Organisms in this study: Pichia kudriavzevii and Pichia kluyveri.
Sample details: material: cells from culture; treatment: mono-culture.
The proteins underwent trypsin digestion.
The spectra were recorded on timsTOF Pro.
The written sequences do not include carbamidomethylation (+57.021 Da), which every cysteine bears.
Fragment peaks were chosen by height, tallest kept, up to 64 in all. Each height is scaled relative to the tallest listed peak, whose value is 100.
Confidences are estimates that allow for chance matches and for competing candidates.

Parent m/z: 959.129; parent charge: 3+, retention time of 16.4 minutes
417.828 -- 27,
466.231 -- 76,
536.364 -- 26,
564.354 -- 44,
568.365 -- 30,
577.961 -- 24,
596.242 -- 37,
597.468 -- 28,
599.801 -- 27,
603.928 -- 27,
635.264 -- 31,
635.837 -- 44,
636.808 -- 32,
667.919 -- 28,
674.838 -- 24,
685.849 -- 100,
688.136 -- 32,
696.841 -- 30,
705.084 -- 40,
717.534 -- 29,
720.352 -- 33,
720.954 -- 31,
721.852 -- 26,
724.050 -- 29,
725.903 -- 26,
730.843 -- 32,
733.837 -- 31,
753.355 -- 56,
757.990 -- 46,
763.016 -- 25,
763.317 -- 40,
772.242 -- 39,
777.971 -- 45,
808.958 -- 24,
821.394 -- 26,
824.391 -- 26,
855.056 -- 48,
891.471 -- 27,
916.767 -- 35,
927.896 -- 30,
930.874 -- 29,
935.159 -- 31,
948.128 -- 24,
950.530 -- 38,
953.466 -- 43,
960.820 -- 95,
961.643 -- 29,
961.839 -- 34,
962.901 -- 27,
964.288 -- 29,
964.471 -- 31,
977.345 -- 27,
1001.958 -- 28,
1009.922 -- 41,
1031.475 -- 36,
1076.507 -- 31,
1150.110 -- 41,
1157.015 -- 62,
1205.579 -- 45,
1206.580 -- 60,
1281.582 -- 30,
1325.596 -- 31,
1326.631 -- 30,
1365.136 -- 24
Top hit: LISHLHDGQGTGSSDYIPRPYDSTMK
Reliability: tentative, 60%
Identified fragments:
417.828 -- 27 "unassigned",
466.231 -- 76 "y(4)",
536.364 -- 26 "unassigned",
564.354 -- 44 "b(5)",
568.365 -- 30 "unassigned",
577.961 -- 24 "unassigned",
596.242 -- 37 "unassigned",
597.468 -- 28 "unassigned",
599.801 -- 27 "b(12)-H2O(2+)",
603.928 -- 27 "unassigned",
635.264 -- 31 "unassigned",
635.837 -- 44 "unassigned",
636.808 -- 32 "unassigned",
667.919 -- 28 "unassigned",
674.838 -- 24 "unassigned",
685.849 -- 100 "y(11)(2+)",
688.136 -- 32 "unassigned",
696.841 -- 30 "unassigned",
705.084 -- 40 "unassigned",
717.534 -- 29 "unassigned",
720.352 -- 33 "unassigned",
720.954 -- 31 "unassigned",
721.852 -- 26 "unassigned",
724.050 -- 29 "unassigned",
725.903 -- 26 "unassigned",
730.843 -- 32 "unassigned",
733.837 -- 31 "unassigned",
753.355 -- 56 "b(15)(2+)",
757.990 -- 46 "unassigned",
763.016 -- 25 "unassigned",
763.317 -- 40 "unassigned",
772.242 -- 39 "unassigned",
777.971 -- 45 "unassigned",
808.958 -- 24 "unassigned",
821.394 -- 26 "y(14)-H2O(2+)",
824.391 -- 26 "unassigned",
855.056 -- 48 "unassigned",
891.471 -- 27 "unassigned",
916.767 -- 35 "unassigned",
927.896 -- 30 "unassigned",
930.874 -- 29 "unassigned",
935.159 -- 31 "unassigned",
948.128 -- 24 "unassigned",
950.530 -- 38 "unassigned",
953.466 -- 43 "p-NH3(3+)",
960.820 -- 95 "unassigned",
961.643 -- 29 "unassigned",
961.839 -- 34 "unassigned",
962.901 -- 27 "unassigned",
964.288 -- 29 "unassigned",
964.471 -- 31 "unassigned",
977.345 -- 27 "unassigned",
1001.958 -- 28 "y(18)(2+)",
1009.922 -- 41 "unassigned",
1031.475 -- 36 "unassigned",
1076.507 -- 31 "y(9)-H2O",
1150.110 -- 41 "unassigned",
1157.015 -- 62 "unassigned",
1205.579 -- 45 "b(22)(2+)",
1206.580 -- 60 "unassigned",
1281.582 -- 30 "y(23)(2+)",
1325.596 -- 31 "unassigned",
1326.631 -- 30 "unassigned",
1365.136 -- 24 "b(25)(2+)"